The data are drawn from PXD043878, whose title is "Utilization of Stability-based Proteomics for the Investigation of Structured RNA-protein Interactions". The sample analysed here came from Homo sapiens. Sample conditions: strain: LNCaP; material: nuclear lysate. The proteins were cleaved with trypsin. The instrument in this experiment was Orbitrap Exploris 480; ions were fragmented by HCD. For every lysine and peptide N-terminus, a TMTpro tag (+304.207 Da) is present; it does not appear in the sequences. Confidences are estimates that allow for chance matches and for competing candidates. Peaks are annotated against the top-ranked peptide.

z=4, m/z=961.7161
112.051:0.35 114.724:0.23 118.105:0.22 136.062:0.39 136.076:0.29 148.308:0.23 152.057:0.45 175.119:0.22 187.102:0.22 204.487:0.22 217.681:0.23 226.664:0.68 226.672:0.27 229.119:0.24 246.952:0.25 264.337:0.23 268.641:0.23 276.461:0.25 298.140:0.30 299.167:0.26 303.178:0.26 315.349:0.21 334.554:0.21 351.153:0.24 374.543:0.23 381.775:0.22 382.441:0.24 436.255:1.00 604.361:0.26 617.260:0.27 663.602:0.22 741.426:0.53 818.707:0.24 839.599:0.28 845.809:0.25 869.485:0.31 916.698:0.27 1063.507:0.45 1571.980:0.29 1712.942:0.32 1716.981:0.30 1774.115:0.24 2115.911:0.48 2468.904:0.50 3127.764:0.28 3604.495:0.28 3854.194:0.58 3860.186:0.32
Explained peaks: 175.12 y1 +R, 303.18 y2 +Q, 741.43 y6, 869.49 y7 +Q, 436.26 b1 +M, 1063.51 b7, 298.14 PAE internal, 136.08 immonium Y
Sequence: MPGQTEDPAELMLENYDTMYLLDQPVLEQR
Probability: 60%
Could also be: none close
Neutral mass: 3842.835 Da